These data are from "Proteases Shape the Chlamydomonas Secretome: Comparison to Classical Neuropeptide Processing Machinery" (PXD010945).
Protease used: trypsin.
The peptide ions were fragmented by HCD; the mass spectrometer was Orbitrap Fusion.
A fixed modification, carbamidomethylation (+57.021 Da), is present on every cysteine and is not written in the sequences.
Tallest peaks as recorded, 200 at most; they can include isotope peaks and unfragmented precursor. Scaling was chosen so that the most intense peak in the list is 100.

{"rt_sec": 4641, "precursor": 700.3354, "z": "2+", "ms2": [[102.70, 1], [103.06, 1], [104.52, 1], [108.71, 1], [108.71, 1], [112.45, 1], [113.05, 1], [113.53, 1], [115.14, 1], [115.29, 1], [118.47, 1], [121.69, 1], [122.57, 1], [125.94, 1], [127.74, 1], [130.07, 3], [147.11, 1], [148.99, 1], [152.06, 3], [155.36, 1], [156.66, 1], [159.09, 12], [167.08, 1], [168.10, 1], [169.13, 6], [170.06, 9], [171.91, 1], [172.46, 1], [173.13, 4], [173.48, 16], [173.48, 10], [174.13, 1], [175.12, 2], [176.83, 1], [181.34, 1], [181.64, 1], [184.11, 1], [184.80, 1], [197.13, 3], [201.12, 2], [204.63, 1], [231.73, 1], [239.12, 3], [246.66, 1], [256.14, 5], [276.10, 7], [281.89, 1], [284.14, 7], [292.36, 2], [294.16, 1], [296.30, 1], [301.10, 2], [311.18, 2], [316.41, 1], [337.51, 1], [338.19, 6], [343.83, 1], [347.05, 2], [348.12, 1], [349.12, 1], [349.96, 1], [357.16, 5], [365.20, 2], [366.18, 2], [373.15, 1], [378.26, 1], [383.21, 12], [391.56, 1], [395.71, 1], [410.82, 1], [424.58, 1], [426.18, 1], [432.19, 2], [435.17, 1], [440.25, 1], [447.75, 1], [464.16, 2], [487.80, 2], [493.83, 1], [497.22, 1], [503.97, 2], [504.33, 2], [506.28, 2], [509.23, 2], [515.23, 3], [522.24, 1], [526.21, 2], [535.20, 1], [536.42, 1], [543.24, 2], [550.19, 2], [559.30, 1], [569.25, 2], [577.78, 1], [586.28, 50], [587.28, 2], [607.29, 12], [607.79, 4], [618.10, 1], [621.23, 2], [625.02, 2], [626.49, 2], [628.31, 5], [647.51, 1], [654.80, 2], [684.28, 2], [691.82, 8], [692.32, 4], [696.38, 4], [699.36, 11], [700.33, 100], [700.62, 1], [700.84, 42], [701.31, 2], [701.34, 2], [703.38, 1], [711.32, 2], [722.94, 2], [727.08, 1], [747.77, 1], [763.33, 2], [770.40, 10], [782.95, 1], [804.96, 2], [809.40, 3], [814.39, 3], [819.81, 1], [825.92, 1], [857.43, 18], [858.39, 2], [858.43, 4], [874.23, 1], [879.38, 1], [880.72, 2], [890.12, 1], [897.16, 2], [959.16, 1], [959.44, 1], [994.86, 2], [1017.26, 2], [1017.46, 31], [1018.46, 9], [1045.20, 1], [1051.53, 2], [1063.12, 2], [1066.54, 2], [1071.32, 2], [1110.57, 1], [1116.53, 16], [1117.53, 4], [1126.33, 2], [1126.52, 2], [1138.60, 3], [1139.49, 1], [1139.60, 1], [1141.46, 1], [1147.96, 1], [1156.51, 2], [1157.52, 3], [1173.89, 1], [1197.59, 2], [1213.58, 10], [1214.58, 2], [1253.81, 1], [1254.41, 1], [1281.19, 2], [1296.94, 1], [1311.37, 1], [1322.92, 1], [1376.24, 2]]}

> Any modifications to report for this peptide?
No, there is none to report.

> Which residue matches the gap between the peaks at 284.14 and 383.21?
The two peaks differ by 99.07; this matches valine (V), residue mass 99.07.

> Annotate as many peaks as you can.
y2 276.10, y5 586.28, y7 770.40, y8 857.43, y9 1017.46, y9^2+ 509.23, y10 1116.53, y11 1213.58, y11^2+ 607.29, b2 284.14, b3 383.21, b4 543.24, b7 814.39, y5-NH3 569.25, b3-H2O 365.20, a2 256.14, precursor-NH3^2+ 691.82, precursor^2+ 700.33, PV-CO internal 169.13, PV internal 197.13, PGR internal 311.18, PVC internal 357.16, CSAL internal 432.19, PVCSA internal 515.23, PVCSAL internal 628.31, Imm-W 159.09, y5 13C 587.28, y11^2+ 13C 607.79, precursor-NH3^2+ 13C 692.32, precursor^2+ 13C 700.84, precursor^2+ 13C2 701.34, y8 13C 858.43, y9 13C 1018.46, y10 13C 1117.53, y11 13C 1214.58

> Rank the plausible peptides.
{"WPVCSALPGRPC": "confident"}

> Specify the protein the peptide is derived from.
CHRD domain-containing protein (CHLRE_12g533100v5, A0A2K3D4Y5), residues 185 to 196.

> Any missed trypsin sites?
None.